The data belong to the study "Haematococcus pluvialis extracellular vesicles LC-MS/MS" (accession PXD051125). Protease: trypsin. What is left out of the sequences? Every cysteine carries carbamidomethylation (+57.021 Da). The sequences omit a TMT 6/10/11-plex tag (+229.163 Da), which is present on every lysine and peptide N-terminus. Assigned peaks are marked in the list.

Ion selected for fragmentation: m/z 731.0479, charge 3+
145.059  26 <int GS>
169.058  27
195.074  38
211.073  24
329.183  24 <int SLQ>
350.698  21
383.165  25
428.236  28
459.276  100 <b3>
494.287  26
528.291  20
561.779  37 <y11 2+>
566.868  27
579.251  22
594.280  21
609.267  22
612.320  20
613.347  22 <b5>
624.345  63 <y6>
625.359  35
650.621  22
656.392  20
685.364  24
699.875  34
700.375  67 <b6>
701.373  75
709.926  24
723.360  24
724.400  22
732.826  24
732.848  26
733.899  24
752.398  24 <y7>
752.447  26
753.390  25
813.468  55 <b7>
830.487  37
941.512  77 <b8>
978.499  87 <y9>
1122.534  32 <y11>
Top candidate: SAAPGSLQQGSPEQPGPTPR [good]
Modifications: only the fixed ones
Elemental formula: C90[13C]4H152N27[15N]O32
Theoretical neutral mass: 2190.1232 Da
Precursor error: -0.6 ppm
Backbone bonds with an ion: 9 of 19
Precursor neutral mass: 2190.122 Da
Order taken from the database: S1-A3, P4-G5, G10-S11, P12-E13, P15-R20